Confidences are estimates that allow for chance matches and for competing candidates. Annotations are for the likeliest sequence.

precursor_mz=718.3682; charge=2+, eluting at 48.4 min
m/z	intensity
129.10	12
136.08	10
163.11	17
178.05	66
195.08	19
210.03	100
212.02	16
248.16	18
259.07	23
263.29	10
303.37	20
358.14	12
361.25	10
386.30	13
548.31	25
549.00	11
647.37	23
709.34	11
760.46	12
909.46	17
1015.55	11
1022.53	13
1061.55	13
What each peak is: 248.16 [y2] | 548.31 [y5] | 647.37 [y6] | 760.46 [y7] | 129.10 [y1-H2O] | 259.07 [b2-NH3] | 358.14 [b3-NH3]
First choice: QM[+15.9949]VDWIVSNVTK (0.90)
Modifications: oxidation on M2 | Calculated monoisotopic mass: 1434.7177 Da | Share of listed intensity explained: 26% | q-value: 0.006 | Precursor neutral mass: 1434.722 Da

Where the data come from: Proteins were proteolysed with trypsin. The peptide ions were fragmented by HCD; the mass spectrometer was Q Exactive.